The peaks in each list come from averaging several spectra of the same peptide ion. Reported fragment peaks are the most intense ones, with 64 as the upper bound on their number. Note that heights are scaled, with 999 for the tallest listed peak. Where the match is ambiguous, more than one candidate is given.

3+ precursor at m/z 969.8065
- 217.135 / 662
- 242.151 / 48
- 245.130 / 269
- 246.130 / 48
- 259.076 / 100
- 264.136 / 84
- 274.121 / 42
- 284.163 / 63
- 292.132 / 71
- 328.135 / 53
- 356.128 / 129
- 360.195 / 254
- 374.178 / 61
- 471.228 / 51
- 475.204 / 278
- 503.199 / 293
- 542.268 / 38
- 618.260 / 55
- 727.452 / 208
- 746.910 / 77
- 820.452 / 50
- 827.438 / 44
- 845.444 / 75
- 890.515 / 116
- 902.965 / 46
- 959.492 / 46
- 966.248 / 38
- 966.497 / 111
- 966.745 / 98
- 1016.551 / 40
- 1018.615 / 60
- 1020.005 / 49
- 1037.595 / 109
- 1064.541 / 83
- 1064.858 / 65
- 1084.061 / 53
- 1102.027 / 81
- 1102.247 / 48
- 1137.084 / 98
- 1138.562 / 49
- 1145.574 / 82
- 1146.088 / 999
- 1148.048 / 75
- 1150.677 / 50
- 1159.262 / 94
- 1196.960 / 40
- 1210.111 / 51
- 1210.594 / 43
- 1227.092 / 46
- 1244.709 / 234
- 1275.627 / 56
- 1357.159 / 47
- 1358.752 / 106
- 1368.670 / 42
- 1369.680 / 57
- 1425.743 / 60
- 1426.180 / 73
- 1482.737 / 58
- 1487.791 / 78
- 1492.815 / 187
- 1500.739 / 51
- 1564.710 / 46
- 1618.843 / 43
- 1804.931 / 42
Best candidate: N(deam)VMN(deam)REMLLDAMENPEKYPQLTIR, probability 85%
Molecular formula: C124H203N33O41S3; Calculated mass: 2906.3976 Da; Intensity explained: 33%; Protein match: Formate acetyltransferase 1 (pflB, P09373); Order not shown by the fragments: N1-R5, E6-L8, P15-E16, P19-R24
Annotated peaks:
328.135 → b3-18
374.178 → int(EML)
727.452 → y6
845.444 → y14^2
890.515 → y7
902.965 → y15^2
959.492 → y16^2
1018.615 → y8
1137.084 → y19-18^2
1146.088 → y19^2
1244.709 → y10
1358.752 → y11
1487.791 → y12
1618.843 → y13
1804.931 → y15

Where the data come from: The sample was prepared from Escherichia coli. MS/MS fragmentation: HCD.